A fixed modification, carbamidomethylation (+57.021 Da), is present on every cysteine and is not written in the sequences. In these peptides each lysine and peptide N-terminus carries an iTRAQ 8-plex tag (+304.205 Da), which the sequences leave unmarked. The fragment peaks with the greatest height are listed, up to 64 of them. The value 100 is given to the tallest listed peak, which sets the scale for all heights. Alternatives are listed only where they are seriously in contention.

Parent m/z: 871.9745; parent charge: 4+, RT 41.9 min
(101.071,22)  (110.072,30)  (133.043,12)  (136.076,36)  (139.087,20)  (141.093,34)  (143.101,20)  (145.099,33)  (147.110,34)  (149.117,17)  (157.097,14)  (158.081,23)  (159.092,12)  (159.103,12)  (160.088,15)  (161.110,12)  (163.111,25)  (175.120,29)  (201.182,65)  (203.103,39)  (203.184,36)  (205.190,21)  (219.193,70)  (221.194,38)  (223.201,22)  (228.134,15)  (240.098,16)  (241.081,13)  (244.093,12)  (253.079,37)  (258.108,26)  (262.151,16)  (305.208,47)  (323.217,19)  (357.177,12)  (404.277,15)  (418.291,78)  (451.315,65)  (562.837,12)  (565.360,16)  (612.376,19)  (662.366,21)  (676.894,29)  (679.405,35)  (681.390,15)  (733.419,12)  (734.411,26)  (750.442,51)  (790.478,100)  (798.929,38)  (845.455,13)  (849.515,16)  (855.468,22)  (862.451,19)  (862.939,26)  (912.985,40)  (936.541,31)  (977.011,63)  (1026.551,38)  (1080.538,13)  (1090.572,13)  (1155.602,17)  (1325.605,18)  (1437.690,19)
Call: KMQQVENELDQVQEQLSVANNK, 0.90
Modifications: only the fixed ones
Explained intensity: 19%
Cleavages seen: 9 of 21
Species: Penaeus vannamei
Observed mass: 3483.869 Da
Order taken from the database: K1-Q4, N7-L16
Fragment annotation: 101.071 -> immonium Q; 451.315 -> y1; 562.837 -> b4++; 565.360 -> y2; 612.376 -> b5++; 662.366 -> y3-NH3; 676.894 -> b6++; 679.405 -> y3; 733.419 -> y4-NH3; 750.442 -> y4; 849.515 -> y5; 936.541 -> y6

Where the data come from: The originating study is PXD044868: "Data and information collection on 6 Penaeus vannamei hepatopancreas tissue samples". The sample was taken from Penaeus vannamei. Experimental condition: material: hepatopancreas; treatment: white spot syndrome virus infection; time: 12 h post infection. Cleaved with trypsin. Note that the instrument was Q Exactive HF.